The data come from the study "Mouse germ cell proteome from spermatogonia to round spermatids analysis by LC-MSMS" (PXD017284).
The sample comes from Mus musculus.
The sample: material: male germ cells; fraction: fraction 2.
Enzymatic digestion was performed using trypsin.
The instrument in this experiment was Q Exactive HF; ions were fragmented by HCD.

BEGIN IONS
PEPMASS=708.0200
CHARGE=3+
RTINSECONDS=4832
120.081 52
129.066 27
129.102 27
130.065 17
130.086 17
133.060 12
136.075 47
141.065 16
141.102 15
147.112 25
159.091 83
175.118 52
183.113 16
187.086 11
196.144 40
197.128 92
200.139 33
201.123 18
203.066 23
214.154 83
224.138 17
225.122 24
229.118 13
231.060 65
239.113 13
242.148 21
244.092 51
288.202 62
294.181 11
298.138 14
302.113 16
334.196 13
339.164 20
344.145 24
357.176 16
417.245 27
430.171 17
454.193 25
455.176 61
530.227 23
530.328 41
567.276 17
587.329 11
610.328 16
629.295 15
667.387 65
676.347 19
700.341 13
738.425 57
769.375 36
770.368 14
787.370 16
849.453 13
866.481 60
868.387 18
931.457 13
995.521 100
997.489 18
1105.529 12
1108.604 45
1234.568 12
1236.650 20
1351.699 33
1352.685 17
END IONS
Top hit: QLN[Deamidated]DLWDQIEQAHLELR
Confidence in the match: 98%
Mods: deamidation on N3
Calculated mass: 2121.0491 Da
Precursor error: -5.1 ppm
Explained intensity: 65%
Bond coverage: 14 of 16
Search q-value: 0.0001
Measured neutral mass: 2121.038 Da
Residues the ladder does not order: D4-W6
Fragment annotation:
- Imm-W, 159.091
- y1, 175.118
- internal LN[Deamidated]-CO, 201.123
- internal N[Deamidated]D-CO, 203.066
- a2, 214.154
- b2-H2O, 224.138
- b2-NH3, 225.122
- internal LN[Deamidated], 229.118
- internal N[Deamidated]D, 231.060
- b2, 242.148
- internal DQ, 244.092
- y2, 288.202
- internal WD, 302.113
- y5²⁺, 334.196
- b3-H2O, 339.164
- internal LN[Deamidated]D, 344.145
- b3, 357.176
- y3, 417.245
- internal WDQ, 430.171
- b4-H2O, 454.193
- b4-NH3, 455.176
- y4, 530.328
- b5-H2O, 567.276
- y10-NH3²⁺, 610.328
- y5, 667.387
- y11²⁺, 676.347
- y6, 738.425
- y7-NH3, 849.453
- y7, 866.481
- b7-H2O, 868.387
- y8, 995.521
- y16²⁺, 997.489
- y9, 1108.604
- y10, 1236.650
- y11, 1351.699